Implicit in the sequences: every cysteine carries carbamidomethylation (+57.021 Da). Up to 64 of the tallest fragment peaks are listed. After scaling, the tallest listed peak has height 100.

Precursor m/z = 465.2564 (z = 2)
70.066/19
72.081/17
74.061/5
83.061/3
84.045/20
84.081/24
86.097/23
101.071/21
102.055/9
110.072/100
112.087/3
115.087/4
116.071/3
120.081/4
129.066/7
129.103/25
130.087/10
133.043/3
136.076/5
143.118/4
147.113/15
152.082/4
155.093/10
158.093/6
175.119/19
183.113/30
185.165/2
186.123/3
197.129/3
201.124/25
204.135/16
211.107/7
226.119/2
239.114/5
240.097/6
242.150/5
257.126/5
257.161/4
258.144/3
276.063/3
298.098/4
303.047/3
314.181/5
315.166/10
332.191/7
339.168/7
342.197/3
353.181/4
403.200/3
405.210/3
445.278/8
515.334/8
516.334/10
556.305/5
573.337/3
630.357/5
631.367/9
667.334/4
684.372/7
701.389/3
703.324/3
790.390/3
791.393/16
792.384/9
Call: EVQQLQGK, 0.99
Calculated mass: 928.4978 Da; Mass error: +0.5 ppm; Matched intensity: 43%; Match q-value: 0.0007; Source protein: Ribosome-binding protein 1 (RRBP1, Q9P2E9); Taxon: Homo sapiens
Assignments:
72.081  Imm-V
84.045  Imm-E-H2O
84.081  Imm-K-NH3
86.097  Imm-L/I
101.071  Imm-Q
102.055  a1
129.103  y1-H2O
130.087  y1-NH3
147.113  y1
186.123  y2-H2O
201.124  a2
204.135  y2
211.107  b2-H2O
314.181  y3-H2O
315.166  y3-NH3
332.191  y3
339.168  b3-H2O
445.278  y4
556.305  y5-NH3
573.337  y5
684.372  y6-NH3
701.389  y6

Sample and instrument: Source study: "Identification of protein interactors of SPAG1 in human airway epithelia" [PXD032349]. The sample material stems from Homo sapiens. The digesting enzyme was trypsin. MS instrument: Q Exactive HF | fragmentation: HCD.